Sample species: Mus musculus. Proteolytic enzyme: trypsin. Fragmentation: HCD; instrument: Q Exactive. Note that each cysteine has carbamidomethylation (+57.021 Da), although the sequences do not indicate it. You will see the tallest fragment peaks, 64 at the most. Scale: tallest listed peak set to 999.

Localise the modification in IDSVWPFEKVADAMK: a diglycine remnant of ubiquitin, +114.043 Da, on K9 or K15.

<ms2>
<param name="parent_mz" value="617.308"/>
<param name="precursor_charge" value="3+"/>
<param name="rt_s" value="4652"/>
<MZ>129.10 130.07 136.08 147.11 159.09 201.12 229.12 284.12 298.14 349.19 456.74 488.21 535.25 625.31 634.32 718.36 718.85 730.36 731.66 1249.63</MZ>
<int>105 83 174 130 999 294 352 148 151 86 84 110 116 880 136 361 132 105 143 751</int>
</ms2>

The site that agrees with y1 at 147.11, y5 at 535.25 and y6 at 634.32 is K9 and not K15. The peptide is IDSVWPFEK[GG]VADAMK; the site is K9.

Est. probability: 99%
Assigned peaks: 147.11 y1; 349.19 y3; 535.25 y5; 634.32 y6; 1249.63 y10; 625.31 y10++; 718.36 y11++; 229.12 b2; 129.10 y1-H2O; 298.14 b3-H2O; 201.12 a2; 159.09 Imm-W